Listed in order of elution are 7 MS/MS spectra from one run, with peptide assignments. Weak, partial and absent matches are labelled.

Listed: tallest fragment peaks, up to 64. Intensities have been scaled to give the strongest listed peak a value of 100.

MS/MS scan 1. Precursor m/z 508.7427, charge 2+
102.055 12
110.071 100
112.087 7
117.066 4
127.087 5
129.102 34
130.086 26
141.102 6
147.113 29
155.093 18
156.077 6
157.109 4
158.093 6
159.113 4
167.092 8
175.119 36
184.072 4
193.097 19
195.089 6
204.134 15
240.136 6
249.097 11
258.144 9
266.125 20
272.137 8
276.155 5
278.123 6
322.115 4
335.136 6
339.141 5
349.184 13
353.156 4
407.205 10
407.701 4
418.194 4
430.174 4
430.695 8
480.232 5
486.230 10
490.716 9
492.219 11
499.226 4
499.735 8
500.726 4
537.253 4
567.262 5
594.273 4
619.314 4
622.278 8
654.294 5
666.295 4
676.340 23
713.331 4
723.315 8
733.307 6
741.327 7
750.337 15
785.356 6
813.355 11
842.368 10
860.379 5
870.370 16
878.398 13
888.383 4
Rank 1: RH[Carbamidomethyl]ESSSEK
Confidence in the match: leaning
Not ruled out: [Carbamidomethyl]-RHESSSEK - doubtful
Annotated peaks, assuming the first:
102.055 → E immonium
110.071 → H immonium
112.087 → R-NH3 immonium
129.102 → y1-H2O
130.086 → y1-NH3
147.113 → y1
258.144 → y2-H2O
276.155 → y2
430.695 → y7(2+)
480.232 → b3
499.735 → precursor-H2O(2+)
537.253 → y5
567.262 → b4
654.294 → b5
666.295 → y6
713.331 → a6
723.315 → b6-H2O
741.327 → b6
842.368 → y7-H2O
860.379 → y7
870.370 → b7

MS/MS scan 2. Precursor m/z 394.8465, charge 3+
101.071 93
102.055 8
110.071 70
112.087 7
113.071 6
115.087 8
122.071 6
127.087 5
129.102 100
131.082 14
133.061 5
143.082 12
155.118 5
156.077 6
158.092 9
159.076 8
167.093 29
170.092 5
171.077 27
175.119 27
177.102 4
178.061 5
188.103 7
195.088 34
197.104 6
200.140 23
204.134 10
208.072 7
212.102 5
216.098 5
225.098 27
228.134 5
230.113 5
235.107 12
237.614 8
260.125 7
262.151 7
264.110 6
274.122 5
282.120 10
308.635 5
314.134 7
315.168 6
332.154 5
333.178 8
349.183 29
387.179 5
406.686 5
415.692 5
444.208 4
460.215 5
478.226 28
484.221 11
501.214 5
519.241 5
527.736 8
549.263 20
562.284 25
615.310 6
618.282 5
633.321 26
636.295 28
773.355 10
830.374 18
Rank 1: [Carbamidomethyl]-ASHGHSAESSR
Confidence in the match: fairly confident
Not ruled out: none
Theoretical neutral mass: 1181.5174 Da
Annotated peaks:
101.071 → a1
102.055 → E immonium
110.071 → H immonium
112.087 → R-NH3 immonium
131.082 → int SA-CO
158.092 → y1-NH3
159.076 → int SA
167.093 → int HG-CO
175.119 → y1
188.103 → a2
195.088 → int HG
197.104 → int SH-CO
216.098 → b2
225.098 → int SH
262.151 → y2
264.110 → int SHG-H2O
274.122 → b5(2+)
282.120 → int SHG
308.635 → b6-H2O(2+)
332.154 → y3-NH3
349.183 → y3
387.179 → y7(2+)
406.686 → y8-H2O(2+)
415.692 → y8(2+)
460.215 → y4-H2O
478.226 → y4
484.221 → y9(2+)
527.736 → y10(2+)
549.263 → y5
618.282 → y6-H2O
636.295 → y6
773.355 → y7
830.374 → y8

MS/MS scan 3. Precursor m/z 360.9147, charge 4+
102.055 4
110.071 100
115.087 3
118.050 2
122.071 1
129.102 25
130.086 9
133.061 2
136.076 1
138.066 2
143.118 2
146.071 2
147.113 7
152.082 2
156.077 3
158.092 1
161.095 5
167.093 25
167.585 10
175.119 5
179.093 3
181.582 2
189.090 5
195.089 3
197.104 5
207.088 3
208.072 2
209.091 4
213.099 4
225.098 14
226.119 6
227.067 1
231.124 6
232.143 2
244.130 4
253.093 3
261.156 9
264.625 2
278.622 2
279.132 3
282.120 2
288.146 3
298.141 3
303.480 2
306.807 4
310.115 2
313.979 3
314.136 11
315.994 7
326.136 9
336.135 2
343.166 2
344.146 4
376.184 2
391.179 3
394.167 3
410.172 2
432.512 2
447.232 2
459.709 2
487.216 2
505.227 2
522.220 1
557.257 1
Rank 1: HSHH[Carbamidomethyl]DKHEDNK
Confidence in the match: tentative
Not ruled out: HSHHDKH[Carbamidomethyl]EDNK - doubtful; [Carbamidomethyl]-HSHHDKHEDNK - doubtful
Annotated peaks, assuming the first:
102.055 → E immonium
110.071 → H immonium
129.102 → y1-H2O
130.086 → y1-NH3
147.113 → y1
181.582 → b3(2+)
197.104 → a2
207.088 → b2-H2O
225.098 → b2
244.130 → y2-NH3
261.156 → y2
278.622 → b4(2+)
282.120 → int H[Carbamidomethyl]D-CO
310.115 → int H[Carbamidomethyl]D
336.135 → b5(2+)
344.146 → b3-H2O
376.184 → y3
391.179 → b6-H2O(2+)
394.167 → b9(3+)
459.709 → b7-H2O(2+)
487.216 → y4-H2O
505.227 → y4

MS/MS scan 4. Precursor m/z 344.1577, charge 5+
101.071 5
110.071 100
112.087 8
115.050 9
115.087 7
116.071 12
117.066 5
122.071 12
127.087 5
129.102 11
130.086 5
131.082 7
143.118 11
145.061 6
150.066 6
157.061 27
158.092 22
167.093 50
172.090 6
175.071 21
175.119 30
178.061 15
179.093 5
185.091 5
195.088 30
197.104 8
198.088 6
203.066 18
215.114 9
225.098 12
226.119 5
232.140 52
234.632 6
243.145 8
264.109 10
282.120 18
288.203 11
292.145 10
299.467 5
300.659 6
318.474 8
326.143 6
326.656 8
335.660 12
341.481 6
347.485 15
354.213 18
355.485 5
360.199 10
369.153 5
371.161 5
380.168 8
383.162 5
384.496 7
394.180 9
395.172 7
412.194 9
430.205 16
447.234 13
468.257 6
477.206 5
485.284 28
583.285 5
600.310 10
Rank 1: SGHSGSHHSH[Carbamidomethyl]TTSQGR
Confidence in the match: doubtful
Not ruled out: SGHSGSHH[Carbamidomethyl]SHTTSQGR - doubtful; SGHSGSH[Carbamidomethyl]HSHTTSQGR - doubtful
Annotated peaks, assuming the first:
101.071 → Q immonium
110.071 → H immonium
112.087 → R-NH3 immonium
117.066 → a2
145.061 → b2
158.092 → y1-NH3
172.090 → y3-NH3(2+)
175.119 → y1
215.114 → y2-NH3
232.140 → y2
264.109 → b3-H2O
282.120 → b3
360.199 → y3
369.153 → b4
430.205 → y4-NH3
447.234 → y4

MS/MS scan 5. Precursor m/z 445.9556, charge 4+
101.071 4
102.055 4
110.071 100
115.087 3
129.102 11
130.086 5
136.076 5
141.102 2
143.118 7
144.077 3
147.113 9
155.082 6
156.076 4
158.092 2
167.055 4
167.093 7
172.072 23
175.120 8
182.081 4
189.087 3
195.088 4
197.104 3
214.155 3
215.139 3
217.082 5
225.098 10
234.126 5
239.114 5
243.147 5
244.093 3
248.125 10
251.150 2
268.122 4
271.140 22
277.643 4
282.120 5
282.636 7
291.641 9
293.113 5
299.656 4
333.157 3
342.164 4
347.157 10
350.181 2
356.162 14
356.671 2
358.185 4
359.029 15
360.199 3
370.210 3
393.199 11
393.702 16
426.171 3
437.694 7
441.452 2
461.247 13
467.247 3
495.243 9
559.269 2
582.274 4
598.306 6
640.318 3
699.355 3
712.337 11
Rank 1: HSGGSHTHSGHTHSQAR
Confidence in the match: confident
Not ruled out: none
Theoretical neutral mass: 1779.7898 Da | Cleavage: one end was not made by the enzyme
Annotated peaks:
101.071 → Q immonium
110.071 → H immonium
158.092 → y1-NH3
175.120 → y1
197.104 → a2
225.098 → b2
282.120 → b3
299.656 → y5(2+)
350.181 → y6(2+)
426.171 → b5
441.452 → precursor-H2O(4+)
461.247 → y4
559.269 → y10(2+)
598.306 → y5
699.355 → y6

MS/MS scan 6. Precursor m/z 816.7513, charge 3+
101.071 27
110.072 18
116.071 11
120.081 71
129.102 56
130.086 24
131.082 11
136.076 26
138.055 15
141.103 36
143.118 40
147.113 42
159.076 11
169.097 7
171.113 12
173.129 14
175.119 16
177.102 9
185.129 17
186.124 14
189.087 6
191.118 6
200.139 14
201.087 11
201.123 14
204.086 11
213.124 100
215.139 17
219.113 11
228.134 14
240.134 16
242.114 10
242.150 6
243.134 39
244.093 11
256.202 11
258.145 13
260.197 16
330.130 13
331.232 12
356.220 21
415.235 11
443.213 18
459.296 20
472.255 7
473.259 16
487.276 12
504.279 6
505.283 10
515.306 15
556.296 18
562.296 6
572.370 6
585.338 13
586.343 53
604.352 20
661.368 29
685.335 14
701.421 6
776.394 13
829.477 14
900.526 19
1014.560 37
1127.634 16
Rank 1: [Carbamidomethyl]-KAFSAVDTDGNGTINAQELGAALK
Confidence in the match: leaning
Not ruled out: none
Annotated peaks:
101.071 → Q immonium
120.081 → b2-H2O(2+)
129.102 → y1-H2O
130.086 → y1-NH3
147.113 → y1
186.124 → b1
240.134 → b2-NH3
242.150 → int LGA
258.145 → int SAV
260.197 → y2
331.232 → y3
459.296 → y5
473.259 → b4-H2O
562.296 → b5
572.370 → y6
661.368 → b6
701.421 → y7
776.394 → b7
829.477 → y8
900.526 → y9
1014.560 → y10
1127.634 → y11

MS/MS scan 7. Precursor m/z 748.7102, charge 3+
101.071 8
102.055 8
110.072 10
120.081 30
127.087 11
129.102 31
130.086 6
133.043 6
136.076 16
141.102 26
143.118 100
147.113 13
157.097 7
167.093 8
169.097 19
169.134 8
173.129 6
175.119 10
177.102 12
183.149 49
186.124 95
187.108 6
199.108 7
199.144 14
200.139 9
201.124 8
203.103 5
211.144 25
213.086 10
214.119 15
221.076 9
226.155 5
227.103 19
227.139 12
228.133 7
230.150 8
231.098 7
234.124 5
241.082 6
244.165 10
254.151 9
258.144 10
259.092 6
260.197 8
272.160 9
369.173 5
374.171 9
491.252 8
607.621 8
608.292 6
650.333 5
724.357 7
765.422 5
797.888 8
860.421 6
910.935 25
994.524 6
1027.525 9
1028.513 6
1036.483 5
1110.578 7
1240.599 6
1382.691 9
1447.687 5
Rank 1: NVPLPEFPEH[Carbamidomethyl]PFQEEHLK
Confidence in the match: doubtful
Not ruled out: NVPLPEFPE[Carbamidomethyl]HPFQEEHLK - doubtful
Annotated peaks, assuming the first:
101.071 → Q immonium
102.055 → E immonium
110.072 → H immonium
120.081 → F immonium
129.102 → y1-H2O
130.086 → y1-NH3
147.113 → y1
186.124 → a2
214.119 → b2
260.197 → y2
374.171 → int PEF
724.357 → y11(2+)
797.888 → y12(2+)
910.935 → y14(2+)
1027.525 → y8
1447.687 → y11

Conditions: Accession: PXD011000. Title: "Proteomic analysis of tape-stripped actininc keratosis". Sample organism: Homo sapiens. The digest was prepared with trypsin. MS instrument: Q Exactive | fragmentation: HCD.